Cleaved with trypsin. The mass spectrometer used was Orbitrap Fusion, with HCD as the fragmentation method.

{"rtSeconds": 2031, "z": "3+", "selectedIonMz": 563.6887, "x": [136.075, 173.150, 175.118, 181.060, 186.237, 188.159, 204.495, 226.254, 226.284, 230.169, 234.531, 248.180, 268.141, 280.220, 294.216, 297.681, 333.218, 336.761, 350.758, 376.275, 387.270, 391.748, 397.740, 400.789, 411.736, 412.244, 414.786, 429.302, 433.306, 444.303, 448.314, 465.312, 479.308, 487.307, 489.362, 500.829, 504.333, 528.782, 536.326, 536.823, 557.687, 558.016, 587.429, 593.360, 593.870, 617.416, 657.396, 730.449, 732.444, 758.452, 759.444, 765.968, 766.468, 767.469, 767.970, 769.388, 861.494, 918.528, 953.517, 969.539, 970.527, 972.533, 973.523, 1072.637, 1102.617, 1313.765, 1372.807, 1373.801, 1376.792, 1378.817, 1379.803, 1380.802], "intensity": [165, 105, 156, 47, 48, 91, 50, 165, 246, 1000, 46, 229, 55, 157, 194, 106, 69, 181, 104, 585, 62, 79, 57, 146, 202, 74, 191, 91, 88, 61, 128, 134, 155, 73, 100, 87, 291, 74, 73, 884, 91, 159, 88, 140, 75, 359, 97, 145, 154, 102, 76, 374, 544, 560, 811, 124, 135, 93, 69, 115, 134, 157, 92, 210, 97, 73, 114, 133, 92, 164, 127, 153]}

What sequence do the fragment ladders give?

With a charge of 3+, the precursor at m/z 563.6887 amounts to 1688.044 Da as a neutral molecule.

From the C-terminus, the y series, with water plus one proton (19.018) as its origin:
y1 376.275: +357.257 = K(+229.16)
y2 504.333: +128.058 = Q
y3 617.416: +113.083 = L/I
y4 732.444: +115.028 = D
y5 861.494: +129.050 = E
From the end of the y ladder to the whole peptide (MH+): 827.56 = a gap, left open

b ions in order from the N-terminus, measured from a proton (1.007):
b1 587.429: +586.422 = K(+229.16) with the terminal +229.16
b(n) 1072.637: +485.208 = a gap, left open
b(n) 1313.765: +241.128 = a mass that would fit L/I + Q
From the end of the b ladder to the whole peptide (MH+, less water): 357.28 = K(+229.16)

b 587.429 plus y 861.494 differs from the neutral mass plus two protons by 241.14 = a mass that would fit L/I + Q

Reading, N- to C-terminus: [+229.1629]-K[+229.1629][gap 241.14]EDLQK[+229.1629] (unresolved stretches are given as masses). L is written for L/I.

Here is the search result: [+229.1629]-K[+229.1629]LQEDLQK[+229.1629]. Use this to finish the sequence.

LQ weighs 241.143, for the gap of 241.14.
The peptide's calculated mass is 1688.044 Da.

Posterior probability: 99%
Matched peaks: 230.169 (whole tag), 294.216 (b1²⁺), 350.758 (b2²⁺), 376.275 (y1), 414.786 (b3²⁺), 479.308 (b4²⁺), 487.307 (y2-NH3), 504.333 (y2), 536.823 (b5²⁺), 557.687 (prec-H2O³⁺), 558.016 (prec-NH3³⁺), 587.429 (b1), 593.360 (b6²⁺), 617.416 (y3), 657.396 (b7²⁺), 732.444 (y4), 861.494 (y5), 1072.637 (b5), 1102.617 (y7), 1313.765 (b7)